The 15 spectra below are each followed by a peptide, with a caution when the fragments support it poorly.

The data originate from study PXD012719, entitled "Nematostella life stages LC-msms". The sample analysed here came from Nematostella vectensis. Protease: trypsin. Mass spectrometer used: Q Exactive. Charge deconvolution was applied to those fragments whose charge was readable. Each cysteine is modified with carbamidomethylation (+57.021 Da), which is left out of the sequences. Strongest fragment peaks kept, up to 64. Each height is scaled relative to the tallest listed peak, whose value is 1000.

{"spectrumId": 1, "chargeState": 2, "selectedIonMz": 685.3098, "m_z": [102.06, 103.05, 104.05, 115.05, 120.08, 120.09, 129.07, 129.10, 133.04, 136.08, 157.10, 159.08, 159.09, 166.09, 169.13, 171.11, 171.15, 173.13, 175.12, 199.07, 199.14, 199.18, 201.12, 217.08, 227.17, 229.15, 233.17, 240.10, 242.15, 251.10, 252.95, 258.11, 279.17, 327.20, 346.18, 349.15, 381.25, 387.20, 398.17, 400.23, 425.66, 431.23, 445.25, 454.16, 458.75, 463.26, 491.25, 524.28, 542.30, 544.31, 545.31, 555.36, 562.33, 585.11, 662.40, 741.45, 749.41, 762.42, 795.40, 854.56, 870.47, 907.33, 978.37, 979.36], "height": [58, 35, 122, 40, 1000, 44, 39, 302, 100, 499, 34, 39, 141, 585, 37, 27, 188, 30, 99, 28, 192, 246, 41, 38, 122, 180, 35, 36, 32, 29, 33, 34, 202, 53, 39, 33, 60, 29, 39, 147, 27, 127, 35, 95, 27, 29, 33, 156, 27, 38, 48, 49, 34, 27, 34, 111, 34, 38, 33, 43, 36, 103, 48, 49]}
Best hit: EQSEMGGMGALLF (prob. 50%)
Fragment annotation: 120.08 Imm-F; 166.09 y1; 279.17 y2; 104.05 Imm-M; 907.33 b9; 102.06 a1; 979.36 b10 isotope; 978.37 b10; 240.10 b2-H2O; 258.11 b2; 242.15 internal GAL

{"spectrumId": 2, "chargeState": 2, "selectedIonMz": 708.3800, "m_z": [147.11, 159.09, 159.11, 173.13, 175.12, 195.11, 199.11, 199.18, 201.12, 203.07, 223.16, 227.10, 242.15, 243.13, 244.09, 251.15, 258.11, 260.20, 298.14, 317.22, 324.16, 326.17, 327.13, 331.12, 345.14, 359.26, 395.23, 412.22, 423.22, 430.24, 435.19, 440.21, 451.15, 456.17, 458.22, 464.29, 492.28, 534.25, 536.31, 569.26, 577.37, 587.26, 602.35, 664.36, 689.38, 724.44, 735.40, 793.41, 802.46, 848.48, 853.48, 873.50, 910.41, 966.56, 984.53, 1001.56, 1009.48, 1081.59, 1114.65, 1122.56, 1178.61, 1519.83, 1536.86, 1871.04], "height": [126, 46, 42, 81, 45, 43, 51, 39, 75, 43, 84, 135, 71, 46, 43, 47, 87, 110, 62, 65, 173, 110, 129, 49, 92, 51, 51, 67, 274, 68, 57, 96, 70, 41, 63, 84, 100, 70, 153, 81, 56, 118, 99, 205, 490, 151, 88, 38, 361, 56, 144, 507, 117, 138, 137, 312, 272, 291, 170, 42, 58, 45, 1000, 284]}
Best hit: not identified

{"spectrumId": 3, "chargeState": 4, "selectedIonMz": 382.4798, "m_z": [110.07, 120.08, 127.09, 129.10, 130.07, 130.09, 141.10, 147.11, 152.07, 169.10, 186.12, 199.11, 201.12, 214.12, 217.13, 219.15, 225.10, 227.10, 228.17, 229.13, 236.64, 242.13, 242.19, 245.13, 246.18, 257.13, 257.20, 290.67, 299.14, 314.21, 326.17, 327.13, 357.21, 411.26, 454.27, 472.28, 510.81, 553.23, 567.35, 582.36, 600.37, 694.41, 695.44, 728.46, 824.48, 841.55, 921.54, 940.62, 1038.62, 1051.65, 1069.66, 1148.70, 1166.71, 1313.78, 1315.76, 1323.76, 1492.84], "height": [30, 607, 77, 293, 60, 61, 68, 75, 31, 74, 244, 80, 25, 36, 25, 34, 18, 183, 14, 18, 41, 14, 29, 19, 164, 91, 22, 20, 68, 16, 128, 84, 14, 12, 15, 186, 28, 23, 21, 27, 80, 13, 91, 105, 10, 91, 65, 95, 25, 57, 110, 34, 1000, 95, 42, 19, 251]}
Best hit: NVFPEVLKKPEVK (prob. 99%)
Precursor mass error: +2.1 ppm
Matched intensity: 77%
From protein: Three-domain arginine kinase (I0FXI8)
Protein's organism: Nematostella vectensis
Fragment annotation: 1166.71 y10; 120.08 Imm-F; 129.10 y1-H2O; 186.12 a2; 472.28 y4; 227.10 internal PE; 246.18 y2; 326.17 internal PEV; 1069.66 y9; 728.46 y6; 940.62 y8; 1313.78 y11; 695.44 internal PEVLKK; 841.55 y7; 600.37 y5; 199.11 internal PE-CO; 147.11 y1; 130.09 y1-NH3; 1051.65 y9-H2O; 236.64 y4++; 214.12 b2; 1148.70 y10-H2O; 242.19 internal LK; 582.36 y5-H2O; 217.13 internal FP-CO; 257.20 internal KK; 567.35 internal PEVLK; 245.13 internal FP; 314.21 y8+++; 454.27 y4-H2O; 357.21 y3-H2O; 228.17 y2-H2O

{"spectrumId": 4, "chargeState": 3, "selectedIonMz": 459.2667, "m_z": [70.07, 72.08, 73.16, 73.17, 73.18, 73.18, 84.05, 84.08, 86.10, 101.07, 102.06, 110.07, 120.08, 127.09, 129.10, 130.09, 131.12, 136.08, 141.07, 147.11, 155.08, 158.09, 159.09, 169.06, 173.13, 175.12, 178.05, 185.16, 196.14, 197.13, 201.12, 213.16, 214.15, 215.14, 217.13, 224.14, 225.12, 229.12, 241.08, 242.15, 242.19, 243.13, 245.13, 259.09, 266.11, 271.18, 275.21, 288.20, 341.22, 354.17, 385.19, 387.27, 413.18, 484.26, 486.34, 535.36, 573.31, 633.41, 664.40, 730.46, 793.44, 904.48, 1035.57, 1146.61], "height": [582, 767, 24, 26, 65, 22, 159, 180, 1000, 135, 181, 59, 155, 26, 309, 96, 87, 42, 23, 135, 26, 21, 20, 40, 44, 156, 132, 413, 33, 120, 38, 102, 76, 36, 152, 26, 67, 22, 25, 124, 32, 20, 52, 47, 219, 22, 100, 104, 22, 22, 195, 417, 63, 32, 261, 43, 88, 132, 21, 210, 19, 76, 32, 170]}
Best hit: VLQLEEEFIKK (prob. 99%)
Precursor mass error: +1.7 ppm
Matched intensity: 52%
Fragment annotation: 86.10 Imm-L/I; 72.08 Imm-V; 185.16 a2; 129.10 y1-H2O; 102.06 Imm-E; 84.08 Imm-K-NH3; 1146.61 y9-NH3; 84.05 Imm-E-H2O; 120.08 Imm-F; 147.11 y1; 101.07 Imm-Q; 213.16 b2; 275.21 y2; 130.09 y1-NH3; 573.31 y9-H2O++; 904.48 y7-H2O; 535.36 y4; 1035.57 y8; 341.22 b3; 664.40 y5; 793.44 y6

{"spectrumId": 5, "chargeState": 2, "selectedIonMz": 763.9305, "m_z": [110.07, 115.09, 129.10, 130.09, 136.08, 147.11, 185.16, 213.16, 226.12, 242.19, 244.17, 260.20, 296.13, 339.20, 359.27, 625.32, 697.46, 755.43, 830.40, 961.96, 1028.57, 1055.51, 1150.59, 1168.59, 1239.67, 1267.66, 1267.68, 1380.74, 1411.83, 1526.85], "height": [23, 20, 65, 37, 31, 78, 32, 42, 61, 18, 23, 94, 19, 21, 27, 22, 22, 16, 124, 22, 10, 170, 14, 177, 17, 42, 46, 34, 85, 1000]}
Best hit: DRGISETAPQLVIK (prob. 90%)
Precursor mass error: +0.0 ppm
Matched intensity: 86%
From protein: Hypoxia up-regulated protein 1 (NEMVEDRAFT_v1g172038, A7SM46)
Protein's organism: Nematostella vectensis
Fragment annotation: 1526.85 p; 1168.59 b11; 1055.51 b10; 830.40 b8; 260.20 y2; 1411.83 y13; 147.11 y1; 129.10 y1-H2O; 1267.66 b12; 130.09 y1-NH3; 1380.74 b13; 359.27 y3; 697.46 y6; 625.32 b12-H2O++; 339.20 internal PQL; 242.19 y2-H2O; 1239.67 a12; 1150.59 b11-H2O

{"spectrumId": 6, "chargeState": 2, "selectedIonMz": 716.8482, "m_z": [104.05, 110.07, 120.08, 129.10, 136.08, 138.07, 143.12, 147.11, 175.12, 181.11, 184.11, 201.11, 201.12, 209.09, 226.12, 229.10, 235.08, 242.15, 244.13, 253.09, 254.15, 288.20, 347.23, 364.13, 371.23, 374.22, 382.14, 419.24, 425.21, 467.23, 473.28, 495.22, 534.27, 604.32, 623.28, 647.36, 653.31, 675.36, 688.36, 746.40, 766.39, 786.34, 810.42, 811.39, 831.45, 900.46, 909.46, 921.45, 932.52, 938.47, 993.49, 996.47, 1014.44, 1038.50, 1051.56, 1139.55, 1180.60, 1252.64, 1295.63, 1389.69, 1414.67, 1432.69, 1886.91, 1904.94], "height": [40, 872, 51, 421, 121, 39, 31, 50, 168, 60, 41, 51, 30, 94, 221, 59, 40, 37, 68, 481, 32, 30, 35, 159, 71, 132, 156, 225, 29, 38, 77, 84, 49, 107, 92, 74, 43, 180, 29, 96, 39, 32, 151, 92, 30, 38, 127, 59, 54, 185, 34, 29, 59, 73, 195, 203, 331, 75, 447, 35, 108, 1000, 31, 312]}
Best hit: HDELQYLDMIR (prob. 99%)
Precursor mass error: +0.1 ppm
Matched intensity: 60%
From protein: Thymidylate synthase (NEMVEDRAFT_v1g227987, A7RH38)
Protein's organism: Nematostella vectensis
Fragment annotation: 1432.69 p; 110.07 Imm-H; 253.09 b2; 1295.63 y10; 1180.60 y9; 419.24 y3; 1051.56 y8; 938.47 y7; 175.12 y1; 364.13 b3-H2O; 382.14 b3; 810.42 y6; 136.08 Imm-Y; 623.28 b5; 495.22 b4; 647.36 y5; 921.45 y7-NH3; 534.27 y4; 104.05 Imm-M; 235.08 b2-H2O; 467.23 a4; 242.15 internal LQ; 786.34 b6; 288.20 y2

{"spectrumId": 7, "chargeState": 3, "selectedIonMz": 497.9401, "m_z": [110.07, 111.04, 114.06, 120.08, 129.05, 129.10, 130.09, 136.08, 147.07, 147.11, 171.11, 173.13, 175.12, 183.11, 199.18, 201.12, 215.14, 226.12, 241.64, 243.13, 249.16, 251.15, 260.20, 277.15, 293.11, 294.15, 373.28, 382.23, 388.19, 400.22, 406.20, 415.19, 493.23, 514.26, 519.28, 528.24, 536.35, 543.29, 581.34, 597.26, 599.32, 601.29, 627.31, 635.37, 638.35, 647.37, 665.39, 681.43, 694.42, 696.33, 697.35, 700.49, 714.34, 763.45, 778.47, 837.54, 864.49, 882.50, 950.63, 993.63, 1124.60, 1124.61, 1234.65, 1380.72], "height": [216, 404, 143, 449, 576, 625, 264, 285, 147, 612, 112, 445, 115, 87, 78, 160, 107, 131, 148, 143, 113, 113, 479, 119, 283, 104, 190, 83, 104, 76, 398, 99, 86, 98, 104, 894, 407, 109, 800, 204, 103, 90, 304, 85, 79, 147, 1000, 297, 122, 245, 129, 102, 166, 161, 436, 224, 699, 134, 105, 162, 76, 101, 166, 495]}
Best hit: (+42.01)-ANKGDVSIEYIIK (prob. 99%)
Precursor mass error: +0.3 ppm
Matched intensity: 46%
Fragment annotation: 665.39 y5; 528.24 b5; 129.10 y1-H2O; 147.11 y1; 260.20 y2; 778.47 y6; 536.35 y4; 406.20 internal IEY; 627.31 b6; 136.08 Imm-Y; 130.09 y1-NH3; 696.33 b7-H2O; 373.28 y3; 714.34 b7; 647.37 y5-H2O; 114.06 b1; 519.28 internal IEYI; 388.19 internal IEY-H2O; 599.32 a6; 415.19 internal NKGD; 493.23 internal SIEY; 400.22 internal KGDV

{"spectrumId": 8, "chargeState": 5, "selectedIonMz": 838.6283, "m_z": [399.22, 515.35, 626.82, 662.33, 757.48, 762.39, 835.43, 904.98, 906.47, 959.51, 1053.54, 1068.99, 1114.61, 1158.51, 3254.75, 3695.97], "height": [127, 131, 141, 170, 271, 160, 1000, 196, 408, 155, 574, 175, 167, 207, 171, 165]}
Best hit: EQPQHFSTLLAAVVEATLDGVLEGEGPFTVFAPSNAAFTK (prob. 60%)
Fragment annotation: 835.43 y8; 1053.54 y10; 906.47 y9; 662.33 b12++; 959.51 b18-H2O++; 626.82 b11++; 399.22 internal AVVE

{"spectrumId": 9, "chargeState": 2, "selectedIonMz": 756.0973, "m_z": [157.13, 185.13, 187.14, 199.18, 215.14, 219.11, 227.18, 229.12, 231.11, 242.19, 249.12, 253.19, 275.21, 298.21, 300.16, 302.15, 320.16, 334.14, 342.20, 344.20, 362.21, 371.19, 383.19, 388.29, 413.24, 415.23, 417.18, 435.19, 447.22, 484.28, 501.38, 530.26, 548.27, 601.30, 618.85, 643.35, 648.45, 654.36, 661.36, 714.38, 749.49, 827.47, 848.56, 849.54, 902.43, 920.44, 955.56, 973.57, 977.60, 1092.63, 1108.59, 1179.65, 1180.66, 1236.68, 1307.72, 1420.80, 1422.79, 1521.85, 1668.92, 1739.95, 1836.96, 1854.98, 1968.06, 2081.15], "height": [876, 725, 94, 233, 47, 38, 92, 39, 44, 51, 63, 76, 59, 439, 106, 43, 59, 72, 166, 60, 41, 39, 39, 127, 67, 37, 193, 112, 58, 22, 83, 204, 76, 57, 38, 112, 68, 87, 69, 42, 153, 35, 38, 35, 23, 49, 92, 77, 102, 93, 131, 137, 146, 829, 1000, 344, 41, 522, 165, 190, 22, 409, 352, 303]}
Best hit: no reliable match

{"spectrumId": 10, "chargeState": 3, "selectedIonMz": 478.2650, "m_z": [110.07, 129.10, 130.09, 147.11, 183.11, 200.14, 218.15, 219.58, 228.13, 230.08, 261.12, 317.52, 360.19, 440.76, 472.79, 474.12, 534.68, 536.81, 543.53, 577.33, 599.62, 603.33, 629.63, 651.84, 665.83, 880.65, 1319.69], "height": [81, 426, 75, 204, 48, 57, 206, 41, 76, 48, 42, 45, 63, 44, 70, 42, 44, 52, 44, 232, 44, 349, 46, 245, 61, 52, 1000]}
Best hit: LNDEQKKPYVAK (prob. 90%)
Precursor mass error: +0.7 ppm
Matched intensity: 84%
From protein: HMG box domain-containing protein (NEMVEDRAFT_v1g185184, A7S3C7)
Protein's organism: Nematostella vectensis
Fragment annotation: 1319.69 y11; 129.10 y1-H2O; 603.33 y10++; 651.84 y11-NH3++; 577.33 y5; 218.15 y2; 147.11 y1; 228.13 b2; 130.09 y1-NH3; 472.79 y8-NH3++; 360.19 internal PYV; 200.14 a2; 536.81 y9-H2O++; 230.08 internal ND; 261.12 internal PY

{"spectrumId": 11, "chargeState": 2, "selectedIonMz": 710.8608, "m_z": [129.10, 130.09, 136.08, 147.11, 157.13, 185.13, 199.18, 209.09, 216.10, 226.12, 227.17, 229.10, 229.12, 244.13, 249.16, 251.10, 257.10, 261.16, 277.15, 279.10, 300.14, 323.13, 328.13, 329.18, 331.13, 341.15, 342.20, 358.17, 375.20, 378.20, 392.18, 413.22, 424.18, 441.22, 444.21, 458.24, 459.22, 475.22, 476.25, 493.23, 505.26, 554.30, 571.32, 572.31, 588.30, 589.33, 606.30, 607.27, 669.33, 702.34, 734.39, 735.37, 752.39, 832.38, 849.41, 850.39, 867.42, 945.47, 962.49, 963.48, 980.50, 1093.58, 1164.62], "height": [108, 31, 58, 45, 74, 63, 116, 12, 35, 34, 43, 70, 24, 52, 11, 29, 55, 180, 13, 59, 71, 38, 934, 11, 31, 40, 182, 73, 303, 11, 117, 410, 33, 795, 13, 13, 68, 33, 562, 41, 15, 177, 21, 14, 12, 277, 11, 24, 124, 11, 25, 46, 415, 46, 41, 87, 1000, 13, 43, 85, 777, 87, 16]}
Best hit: unassigned

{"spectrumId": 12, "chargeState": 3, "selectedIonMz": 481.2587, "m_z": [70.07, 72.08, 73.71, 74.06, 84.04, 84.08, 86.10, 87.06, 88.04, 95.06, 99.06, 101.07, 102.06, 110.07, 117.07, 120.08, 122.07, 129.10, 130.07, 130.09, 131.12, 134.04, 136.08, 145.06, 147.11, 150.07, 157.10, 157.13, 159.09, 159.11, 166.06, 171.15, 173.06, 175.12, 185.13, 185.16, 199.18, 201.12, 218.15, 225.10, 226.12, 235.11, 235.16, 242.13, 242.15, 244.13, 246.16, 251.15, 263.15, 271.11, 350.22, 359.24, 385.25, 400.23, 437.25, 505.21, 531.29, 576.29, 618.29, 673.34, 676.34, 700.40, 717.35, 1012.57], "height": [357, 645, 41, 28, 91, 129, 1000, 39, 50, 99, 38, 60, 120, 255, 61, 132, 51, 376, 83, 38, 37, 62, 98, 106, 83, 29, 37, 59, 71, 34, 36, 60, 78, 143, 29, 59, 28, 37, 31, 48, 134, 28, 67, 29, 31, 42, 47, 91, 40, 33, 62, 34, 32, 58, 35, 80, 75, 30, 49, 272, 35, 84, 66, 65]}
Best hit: none found

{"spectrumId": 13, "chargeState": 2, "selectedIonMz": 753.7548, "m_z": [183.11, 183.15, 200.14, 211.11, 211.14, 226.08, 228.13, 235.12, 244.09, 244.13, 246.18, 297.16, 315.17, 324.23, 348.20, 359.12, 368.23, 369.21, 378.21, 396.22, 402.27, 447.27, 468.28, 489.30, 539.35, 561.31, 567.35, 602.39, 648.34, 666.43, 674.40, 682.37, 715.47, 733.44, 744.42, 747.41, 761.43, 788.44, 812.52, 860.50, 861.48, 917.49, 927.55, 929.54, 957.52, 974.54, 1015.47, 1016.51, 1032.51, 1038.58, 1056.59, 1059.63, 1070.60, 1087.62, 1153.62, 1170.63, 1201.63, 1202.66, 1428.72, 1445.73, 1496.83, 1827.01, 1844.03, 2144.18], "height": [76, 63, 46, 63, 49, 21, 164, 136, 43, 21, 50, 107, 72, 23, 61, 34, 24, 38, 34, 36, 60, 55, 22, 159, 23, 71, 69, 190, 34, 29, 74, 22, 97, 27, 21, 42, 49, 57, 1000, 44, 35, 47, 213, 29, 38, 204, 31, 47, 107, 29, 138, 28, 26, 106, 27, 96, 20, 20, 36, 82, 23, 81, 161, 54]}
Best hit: none found

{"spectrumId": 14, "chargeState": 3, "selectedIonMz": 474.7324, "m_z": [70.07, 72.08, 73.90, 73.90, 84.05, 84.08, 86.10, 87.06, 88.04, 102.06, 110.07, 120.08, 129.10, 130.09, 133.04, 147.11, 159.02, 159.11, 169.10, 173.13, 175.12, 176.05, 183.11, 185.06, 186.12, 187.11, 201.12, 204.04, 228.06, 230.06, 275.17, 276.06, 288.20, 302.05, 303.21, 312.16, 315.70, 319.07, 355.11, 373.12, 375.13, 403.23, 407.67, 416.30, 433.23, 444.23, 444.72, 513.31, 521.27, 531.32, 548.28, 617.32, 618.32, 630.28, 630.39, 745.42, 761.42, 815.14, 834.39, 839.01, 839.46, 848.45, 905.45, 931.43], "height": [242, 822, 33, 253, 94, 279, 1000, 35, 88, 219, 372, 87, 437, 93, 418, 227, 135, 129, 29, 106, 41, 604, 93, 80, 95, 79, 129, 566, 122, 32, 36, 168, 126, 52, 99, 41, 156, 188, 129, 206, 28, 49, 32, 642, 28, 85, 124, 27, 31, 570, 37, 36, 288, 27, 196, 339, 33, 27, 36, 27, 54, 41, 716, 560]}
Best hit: no peptide assigned

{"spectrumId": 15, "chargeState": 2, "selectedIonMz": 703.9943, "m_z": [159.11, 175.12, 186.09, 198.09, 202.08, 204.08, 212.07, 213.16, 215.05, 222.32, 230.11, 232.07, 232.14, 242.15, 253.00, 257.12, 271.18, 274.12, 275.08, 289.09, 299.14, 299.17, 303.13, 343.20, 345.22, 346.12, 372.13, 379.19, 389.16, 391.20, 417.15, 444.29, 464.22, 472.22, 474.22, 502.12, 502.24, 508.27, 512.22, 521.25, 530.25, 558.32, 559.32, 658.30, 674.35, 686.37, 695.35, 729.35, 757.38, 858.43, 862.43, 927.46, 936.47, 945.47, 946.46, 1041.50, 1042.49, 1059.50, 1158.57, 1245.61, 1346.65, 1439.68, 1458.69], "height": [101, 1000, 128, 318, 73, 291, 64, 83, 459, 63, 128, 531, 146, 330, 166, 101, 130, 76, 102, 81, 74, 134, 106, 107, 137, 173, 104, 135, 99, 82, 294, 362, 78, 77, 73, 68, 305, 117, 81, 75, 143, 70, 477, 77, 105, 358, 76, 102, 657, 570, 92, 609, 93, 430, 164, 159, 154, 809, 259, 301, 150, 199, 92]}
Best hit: no peptide assigned